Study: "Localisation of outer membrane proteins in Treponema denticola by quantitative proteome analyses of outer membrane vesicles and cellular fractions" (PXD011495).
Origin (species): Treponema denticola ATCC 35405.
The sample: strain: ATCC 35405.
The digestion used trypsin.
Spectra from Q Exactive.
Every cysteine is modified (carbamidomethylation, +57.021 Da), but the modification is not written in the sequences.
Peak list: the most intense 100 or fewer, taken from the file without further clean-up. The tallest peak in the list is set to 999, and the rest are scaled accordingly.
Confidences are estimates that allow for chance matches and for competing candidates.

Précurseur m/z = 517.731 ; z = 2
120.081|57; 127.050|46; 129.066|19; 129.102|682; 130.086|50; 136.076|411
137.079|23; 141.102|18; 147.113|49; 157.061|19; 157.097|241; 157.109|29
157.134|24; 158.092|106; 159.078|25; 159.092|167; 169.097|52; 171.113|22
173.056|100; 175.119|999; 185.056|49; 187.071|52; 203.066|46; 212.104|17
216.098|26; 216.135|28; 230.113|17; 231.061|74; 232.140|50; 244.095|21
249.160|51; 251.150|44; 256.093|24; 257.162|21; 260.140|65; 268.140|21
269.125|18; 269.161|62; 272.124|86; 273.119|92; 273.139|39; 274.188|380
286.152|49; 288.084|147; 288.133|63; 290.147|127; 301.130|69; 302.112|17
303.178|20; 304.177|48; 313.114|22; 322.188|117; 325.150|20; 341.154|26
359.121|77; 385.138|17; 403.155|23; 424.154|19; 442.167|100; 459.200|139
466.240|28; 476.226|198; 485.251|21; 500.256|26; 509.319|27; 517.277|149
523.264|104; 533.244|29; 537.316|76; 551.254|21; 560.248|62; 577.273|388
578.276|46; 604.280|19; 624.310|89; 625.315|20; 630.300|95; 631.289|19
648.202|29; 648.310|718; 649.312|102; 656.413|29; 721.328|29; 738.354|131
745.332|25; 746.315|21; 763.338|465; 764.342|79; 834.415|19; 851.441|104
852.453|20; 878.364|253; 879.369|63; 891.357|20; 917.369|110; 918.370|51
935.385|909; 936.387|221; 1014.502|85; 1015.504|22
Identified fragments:
m/z 175.12: y1
m/z 935.39: y8
m/z 648.31: y5
m/z 129.10: a2
m/z 763.34: y6
m/z 577.27: y4
m/z 878.36: y7
m/z 157.10: b2
m/z 936.39: y8 13C
m/z 476.23: y3
m/z 159.09: immonium W
m/z 288.08: internal-GDD
m/z 459.20: y3-NH3
m/z 290.15: y2
m/z 917.37: y8-H2O
m/z 158.09: y1-NH3
m/z 649.31: y5 13C
m/z 173.06: internal-GD
m/z 630.30: y5-H2O
m/z 273.12: y2-NH3
m/z 272.12: b3
m/z 764.34: y6 13C
m/z 359.12: internal-GDDA
m/z 231.06: internal-DD
m/z 260.14: internal-TW-CO
m/z 288.13: internal-TW
m/z 879.37: y7 13C
m/z 560.25: y4-NH3
m/z 187.07: internal-DA
m/z 918.37: y8-H2O 13C
m/z 203.07: internal-DD-CO
m/z 578.28: y4 13C
m/z 157.11: y1-H2O
m/z 159.08: internal-DA-CO
m/z 745.33: y6-H2O
m/z 746.32: y6-NH3
m/z 631.29: y5-NH3
m/z 302.11: internal-WD
Matches:
#1 VGDDATWDR, probability 0.99
Modifications: none; Molecular formula: C43H63N13O17; Calculated mass: 1033.4465 Da; Share of listed intensity explained: 69%; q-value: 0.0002; Source protein: Threonine--tRNA ligase (thrS, Q73NR2); Taxon: Treponema denticola; Residues the ladder does not order: none